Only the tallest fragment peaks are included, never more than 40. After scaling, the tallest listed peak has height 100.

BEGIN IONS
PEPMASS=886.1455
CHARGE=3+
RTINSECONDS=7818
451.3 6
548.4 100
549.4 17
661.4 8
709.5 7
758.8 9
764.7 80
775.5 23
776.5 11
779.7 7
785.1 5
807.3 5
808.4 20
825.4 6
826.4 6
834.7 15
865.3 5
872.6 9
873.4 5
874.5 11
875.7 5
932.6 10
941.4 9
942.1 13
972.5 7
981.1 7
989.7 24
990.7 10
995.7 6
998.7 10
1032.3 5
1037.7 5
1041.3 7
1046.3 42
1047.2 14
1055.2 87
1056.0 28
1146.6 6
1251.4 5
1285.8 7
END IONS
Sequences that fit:
- FSMPGFK[TMTpro]GEGPEVDVNLPK[TMTpro] | very high
PTMs: a TMTpro tag on K7 and a TMTpro tag on K19
Share of listed intensity explained: 79%
Cleavages seen: 12 of 18
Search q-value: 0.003
From protein: Neuroblast differentiation-associated protein AHNAK (AHNAK, Q09666)
Labelled peaks: y1 = 451.3 | y2 = 548.4 | y3 = 661.4 | y4 = 775.5 | y5 = 874.5 | y6 = 989.7 | y12^2 = 779.7 | y13^2 = 995.7 | y16^3 = 764.7 | y17^3 = 808.4 | b9 = 1285.8 | b12^2 = 785.1 | b13^2 = 834.7 | b15^2 = 941.4 | b16^2 = 998.7 | b17^2 = 1055.2 | y6-NH3 = 972.5 | b13-H2O^2 = 825.4 | b15-H2O^2 = 932.6 | b17-H2O^2 = 1046.3 | y2 13C = 549.4 | y4 13C = 776.5 | y5 13C = 875.7 | y6 13C = 990.7

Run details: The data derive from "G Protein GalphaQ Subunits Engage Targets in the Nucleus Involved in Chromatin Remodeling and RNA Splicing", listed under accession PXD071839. The sample comes from Homo sapiens. Sample details: strain: HEK293A; material: cells; extract: streptavidin pulldown of biotinylated proteins; multiplexed conditions: Galphaq(Q209L)-TurboID, Galphaq(wild type)-TurboID, TurboID-CaaX control. The protease here was trypsin. The mass spectrometer used was Orbitrap Fusion, with CID as the fragmentation method. Expect fragment mass errors of up to 0.5 m/z.